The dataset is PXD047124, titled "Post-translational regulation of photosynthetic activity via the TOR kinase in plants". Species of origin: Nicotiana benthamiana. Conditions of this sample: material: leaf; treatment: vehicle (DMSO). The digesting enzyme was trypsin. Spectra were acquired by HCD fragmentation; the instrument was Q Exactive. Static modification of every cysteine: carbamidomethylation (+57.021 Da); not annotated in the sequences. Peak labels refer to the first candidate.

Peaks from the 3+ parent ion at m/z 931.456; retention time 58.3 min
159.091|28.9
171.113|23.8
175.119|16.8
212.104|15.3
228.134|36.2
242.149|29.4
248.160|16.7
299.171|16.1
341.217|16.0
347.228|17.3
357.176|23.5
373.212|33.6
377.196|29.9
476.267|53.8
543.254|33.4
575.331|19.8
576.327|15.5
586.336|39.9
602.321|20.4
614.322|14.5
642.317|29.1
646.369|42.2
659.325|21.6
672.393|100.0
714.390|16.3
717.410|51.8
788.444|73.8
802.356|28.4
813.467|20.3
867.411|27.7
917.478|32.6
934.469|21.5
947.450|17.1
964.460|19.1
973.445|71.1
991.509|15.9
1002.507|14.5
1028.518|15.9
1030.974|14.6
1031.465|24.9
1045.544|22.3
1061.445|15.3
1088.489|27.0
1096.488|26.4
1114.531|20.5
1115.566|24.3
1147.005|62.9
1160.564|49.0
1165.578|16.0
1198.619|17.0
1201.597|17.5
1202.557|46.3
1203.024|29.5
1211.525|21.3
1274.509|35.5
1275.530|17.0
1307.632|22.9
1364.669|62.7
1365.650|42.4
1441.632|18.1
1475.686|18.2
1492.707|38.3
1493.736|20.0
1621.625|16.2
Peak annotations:
y1 +R	175.119
y3 +MA	377.196
y4 +V	476.267
y5 +V	575.331
y6 +A	646.369
y7 +A	717.410
y8 +A	788.444
y9 +E	917.478
y10 +Q	1045.544
y11 +D	1160.564
y12 +F	1307.632
y13 +G	1364.669
y14 +Q	1492.707
b5	543.254
b6 +V	642.317
b10	1088.489
b11 +L	1201.597
y10-NH3	1028.518
y14-NH3	1475.686
int(AAV)	242.149
int(LVQ)	341.217
int(VDAA)	357.176
immonium W	159.091
Peptide candidates:
1. WVDAAVSTEELVQGFDQEAAAVVMAR [99%]
Molecular formula: C122H190N32O41S; Order taken from the database: W1-A5, S7-E10, M24-A25